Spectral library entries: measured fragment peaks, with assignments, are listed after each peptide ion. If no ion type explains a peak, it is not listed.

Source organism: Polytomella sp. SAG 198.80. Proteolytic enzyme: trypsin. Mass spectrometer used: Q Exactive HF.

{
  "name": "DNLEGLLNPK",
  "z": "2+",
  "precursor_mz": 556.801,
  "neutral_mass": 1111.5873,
  "mz_values": [129.102,230.077,244.165,341.181,358.209,641.398,770.429],
  "intensity_values": [18,43,40,19,19,100,70],
  "ion": ["y_1-H2O","b_2","y_2","y_3-NH3","y_3","y_6","y_7"]
}
Est. probability: 99%

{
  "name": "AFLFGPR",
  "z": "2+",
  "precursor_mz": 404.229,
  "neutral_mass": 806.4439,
  "mz_values": [120.081,175.118,191.117,219.112,255.144,261.161,272.169,312.165,329.192,459.231,476.260,572.314,589.344,736.413],
  "intensity_values": [16,5,15,8,5,1,2,7,14,8,75,4,100,12],
  "ion": ["immonium F","y_1","a_2","b_2","y_2-NH3","int(FL)","y_2","y_3-NH3","y_3","y_4-NH3","y_4","y_5-NH3","y_5","y_6"]
}
Est. probability: 99%

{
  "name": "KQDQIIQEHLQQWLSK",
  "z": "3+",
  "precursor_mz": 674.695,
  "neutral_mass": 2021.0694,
  "mz_values": [129.102,234.144,533.309,613.329,681.356,705.382,736.873,745.388,771.410,789.417,883.461,902.508,938.970,983.512,1039.558,1168.593,1279.630,1296.658,1409.738],
  "intensity_values": [29,38,27,36,62,24,29,100,44,59,50,63,30,61,49,56,46,62,58],
  "ion": ["y_1-H2O","y_2","y_4","b_5","b_11(2+)","y_11(2+)","b_12-NH3(2+)","b_12(2+)","y_6-H2O","y_6","y_14(2+)","y_7","y_15-NH3(2+)","b_8","y_8","y_9","y_10-NH3","y_10","y_11"]
}
Est. probability: 99%